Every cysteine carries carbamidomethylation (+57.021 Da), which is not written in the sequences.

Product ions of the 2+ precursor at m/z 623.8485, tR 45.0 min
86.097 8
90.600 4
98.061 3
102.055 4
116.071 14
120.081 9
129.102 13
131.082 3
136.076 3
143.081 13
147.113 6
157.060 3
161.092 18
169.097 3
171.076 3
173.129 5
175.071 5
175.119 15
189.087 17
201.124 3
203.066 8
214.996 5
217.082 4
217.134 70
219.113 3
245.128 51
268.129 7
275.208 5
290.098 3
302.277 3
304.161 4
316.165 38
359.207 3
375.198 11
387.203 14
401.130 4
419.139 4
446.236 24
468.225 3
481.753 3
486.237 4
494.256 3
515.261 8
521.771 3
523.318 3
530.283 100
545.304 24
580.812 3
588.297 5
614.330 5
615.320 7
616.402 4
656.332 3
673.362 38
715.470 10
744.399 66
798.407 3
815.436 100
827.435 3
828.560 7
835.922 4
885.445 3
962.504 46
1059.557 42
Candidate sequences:
1) SDSEIVELVKK (prob. 0.90)
Modified residues: none | Elemental formula: C54H95N13O20 | Monoisotopic mass: 1245.6816 Da | Precursor mass error: +0.7 ppm | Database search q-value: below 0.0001 | Protein's organism: Ectocarpus siliculosus | Observed mass: 1245.682 Da
Ion assignments: 147.11 y1+, 275.21 y2+, 616.40 y5+, 715.47 y6+, 828.56 y7+, 203.07 b2+, 290.10 b3+, 419.14 b4+, 129.10 y1-H2O+, 401.13 b4-H2O+, 175.07 a2+, 86.10 imm. L/I, 102.06 imm. E
Further peaks fit a co-eluting peptide: STPFAAQVAAER, charge 2, m/z 624.32; its peaks: 175.12 y1+, 189.09 b2+, 304.16 y2+, 375.20 y3+, 446.24 y4+, 545.30 y5+, 673.36 y6+, 744.40 y7+, 815.44 y8+, 962.50 y9+, 1059.56 y10+

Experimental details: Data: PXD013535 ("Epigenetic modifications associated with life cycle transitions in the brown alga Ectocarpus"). Source organism: Ectocarpus siliculosus. The sample: strain: Ec32; material: histones from isolated nuclei; extract: acid-extracted histones, SDS-PAGE gel band, protease digest. Protein digestion was performed with trypsin. Spectra from Q Exactive HF-X, fragmentation method HCD.